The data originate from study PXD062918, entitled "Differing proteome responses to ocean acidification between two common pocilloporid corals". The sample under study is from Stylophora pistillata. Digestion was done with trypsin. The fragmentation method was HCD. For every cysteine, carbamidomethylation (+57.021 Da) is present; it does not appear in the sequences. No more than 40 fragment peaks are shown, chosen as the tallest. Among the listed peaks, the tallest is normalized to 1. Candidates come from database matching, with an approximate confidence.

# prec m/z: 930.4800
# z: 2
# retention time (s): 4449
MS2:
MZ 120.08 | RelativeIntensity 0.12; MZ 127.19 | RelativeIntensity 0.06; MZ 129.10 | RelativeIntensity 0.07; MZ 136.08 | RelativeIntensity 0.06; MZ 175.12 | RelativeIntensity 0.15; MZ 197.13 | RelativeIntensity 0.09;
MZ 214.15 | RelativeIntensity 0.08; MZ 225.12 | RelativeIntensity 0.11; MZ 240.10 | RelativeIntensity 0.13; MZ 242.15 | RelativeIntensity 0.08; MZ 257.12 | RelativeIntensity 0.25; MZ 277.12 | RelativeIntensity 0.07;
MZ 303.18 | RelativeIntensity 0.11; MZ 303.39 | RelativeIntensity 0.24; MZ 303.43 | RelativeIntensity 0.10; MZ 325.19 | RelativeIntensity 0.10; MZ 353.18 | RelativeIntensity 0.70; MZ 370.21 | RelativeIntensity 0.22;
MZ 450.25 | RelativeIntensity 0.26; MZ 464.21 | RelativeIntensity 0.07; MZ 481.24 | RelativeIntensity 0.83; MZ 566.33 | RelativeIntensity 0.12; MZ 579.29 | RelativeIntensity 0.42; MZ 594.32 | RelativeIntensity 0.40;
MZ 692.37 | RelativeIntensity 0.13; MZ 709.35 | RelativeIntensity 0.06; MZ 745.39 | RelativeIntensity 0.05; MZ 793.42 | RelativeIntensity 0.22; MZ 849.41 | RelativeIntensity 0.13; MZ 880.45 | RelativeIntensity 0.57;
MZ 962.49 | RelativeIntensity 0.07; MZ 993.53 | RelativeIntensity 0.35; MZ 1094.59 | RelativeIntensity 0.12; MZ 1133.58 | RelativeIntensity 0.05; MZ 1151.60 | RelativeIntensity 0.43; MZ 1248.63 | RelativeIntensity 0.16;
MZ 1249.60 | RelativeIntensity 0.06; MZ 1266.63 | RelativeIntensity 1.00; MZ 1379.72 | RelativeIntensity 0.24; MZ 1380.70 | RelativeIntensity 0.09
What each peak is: 175.12 [y1] | 303.18 [y2] | 450.25 [y3] | 579.29 [y4] | 692.37 [y5] | 793.42 [y6] | 880.45 [y7] | 993.53 [y8] | 1094.59 [y9] | 1151.60 [y10] | 1266.63 [y11] | 1379.72 [y12] | 225.12 [b2] | 353.18 [b3] | 481.24 [b4] | 594.32 [b5] | 709.35 [b6] | 1248.63 [y11-H2O] | 1249.60 [y11-NH3] | 745.39 [y13-H2O^2+] | 464.21 [b4-NH3] | 849.41 [b8-H2O] | 962.49 [b9-H2O] | 197.13 [a2] | 325.19 [a3] | 566.33 [a5] | 214.15 [int LQ-CO] | 242.15 [int LQ] | 257.12 [int QQ] | 277.12 [int EF] | 370.21 [int LQQ] | 120.08 [immonium F]
Match: (pyro)-QLQQIDGTLSTIEFQR
Confidence: confident
Lower-ranked matches: none
PTMs: cyclisation to pyroglutamate on the N-terminus
Molecular formula: C81H130N22O28
Calculated monoisotopic mass: 1858.9425 Da
Error: +1.6 ppm
Intensity explained: 91%
Backbone bonds with an ion: 14 of 15
Protein: Charged multivesicular body protein 4b (chmp4b, A0A2B4S9H0)
Organism: Stylophora pistillata
Stretches of unproven order: Q1-L2